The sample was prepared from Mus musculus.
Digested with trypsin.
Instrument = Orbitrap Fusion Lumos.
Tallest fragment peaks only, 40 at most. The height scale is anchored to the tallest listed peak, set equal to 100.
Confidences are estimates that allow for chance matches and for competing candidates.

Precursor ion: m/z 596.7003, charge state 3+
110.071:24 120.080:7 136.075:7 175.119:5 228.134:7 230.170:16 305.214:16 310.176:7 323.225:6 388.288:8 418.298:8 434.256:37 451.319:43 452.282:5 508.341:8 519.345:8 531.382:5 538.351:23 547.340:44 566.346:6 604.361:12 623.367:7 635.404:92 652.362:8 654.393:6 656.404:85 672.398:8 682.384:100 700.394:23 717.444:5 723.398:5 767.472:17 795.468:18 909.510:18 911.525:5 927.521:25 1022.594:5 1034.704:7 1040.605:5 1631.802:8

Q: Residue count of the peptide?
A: Residues: 10.

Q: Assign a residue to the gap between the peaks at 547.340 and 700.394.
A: Gap of 153.054 observed, consistent with residue mass 153.054 for histidine (H) with oxidation.

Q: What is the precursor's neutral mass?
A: Result 1787.079 Da; calc: (m/z − 1.00728) × 3.

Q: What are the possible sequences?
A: (tmtpro)-ELH(ox)INLIPSK(tmtpro)
Match confidence: fairly confident
Also possible: none

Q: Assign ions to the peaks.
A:
| m/z | ion |
|---|---|
| 451.319 | y1+ |
| 538.351 | y2+ |
| 635.404 | y3+ |
| 452.282 | y9+++ |
| 434.256 | b1+ |
| 547.340 | b2+ |
| 700.394 | b3+ |
| 927.521 | b5+ |
| 1040.605 | b6+ |
| 682.384 | b3-H2O+ |
| 795.468 | b4-H2O+ |
| 909.510 | b5-H2O+ |
| 1022.594 | b6-H2O+ |
| 519.345 | a2+ |
| 672.398 | a3+ |
| 228.134 | internal IN |
| 110.071 | imm H |
| 305.214 | intact tag |